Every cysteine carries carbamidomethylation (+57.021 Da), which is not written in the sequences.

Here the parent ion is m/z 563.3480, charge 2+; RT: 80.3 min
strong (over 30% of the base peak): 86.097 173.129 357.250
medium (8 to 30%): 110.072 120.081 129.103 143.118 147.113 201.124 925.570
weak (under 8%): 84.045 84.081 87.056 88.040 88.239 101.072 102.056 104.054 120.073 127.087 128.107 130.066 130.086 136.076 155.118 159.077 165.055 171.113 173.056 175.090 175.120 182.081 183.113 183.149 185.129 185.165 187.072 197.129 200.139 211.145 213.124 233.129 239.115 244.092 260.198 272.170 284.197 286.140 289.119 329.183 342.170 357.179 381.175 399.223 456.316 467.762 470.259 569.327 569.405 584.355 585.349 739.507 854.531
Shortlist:
- TVADGLLVPLK, probability 0.99
Mods: none
Chemical formula: C52H92N12O15
Mass error: +0.8 ppm
Bonds covered: 8 of 10
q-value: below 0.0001
Protein match: beta-hydroxyaspartate dehydratase (bhcB, A1B8Z2)
Location: 228-238
Ions assigned: 173.129: a2; 86.097: Imm-L/I; 357.250: y3; 201.124: b2; 925.570: y9; 129.103: y1-H2O; 147.113: y1; 143.118: int. VA-CO; 84.081: Imm-K-NH3; 456.316: y4; 286.140: int. VAD; 171.113: int. VA; 130.086: y1-NH3; 854.531: y8; 739.507: y7; 260.198: y2; 399.223: int. DGLL; 569.405: y5; 357.179: int. ADGL; 183.113: b2-H2O; 183.149: int. PL-CO; 88.040: Imm-D; 284.197: int. GLL; 211.145: int. PL; 187.072: int. AD; 244.092: int. ADG; 159.077: int. AD-CO; 197.129: int. VP; 173.056: int. DG

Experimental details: The sample material stems from Paracoccus denitrificans PD1222. Sample details: strain: PD1222; material: cells; time: mid-exponential phase; extract: SDS lysate, tryptic peptides (SP3). Enzyme: trypsin. Instrument | Q Exactive.